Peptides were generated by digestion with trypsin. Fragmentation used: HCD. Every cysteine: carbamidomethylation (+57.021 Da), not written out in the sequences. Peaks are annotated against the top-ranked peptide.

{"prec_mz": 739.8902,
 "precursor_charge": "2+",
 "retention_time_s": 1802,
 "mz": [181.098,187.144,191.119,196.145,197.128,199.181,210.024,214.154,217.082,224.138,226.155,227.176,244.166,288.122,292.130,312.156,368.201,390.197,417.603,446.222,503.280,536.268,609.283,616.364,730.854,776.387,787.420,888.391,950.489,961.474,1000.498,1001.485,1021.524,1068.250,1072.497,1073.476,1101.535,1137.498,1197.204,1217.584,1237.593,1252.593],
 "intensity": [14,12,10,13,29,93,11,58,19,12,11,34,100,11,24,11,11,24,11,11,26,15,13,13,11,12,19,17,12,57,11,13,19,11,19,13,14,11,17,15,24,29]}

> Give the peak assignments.
390.197 y3 +NEK, 503.280 y4 +L, 616.364 y5 +L, 776.387 y6 +C, 961.474 y8 +GQ, 1252.593 y10 +YQ, 227.176 b2 +LI, 1072.497 y9-NH3, 536.268 y9-H2O^2, 199.181 a2

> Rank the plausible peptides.
LIYQGQCLLNEK (high, 99%)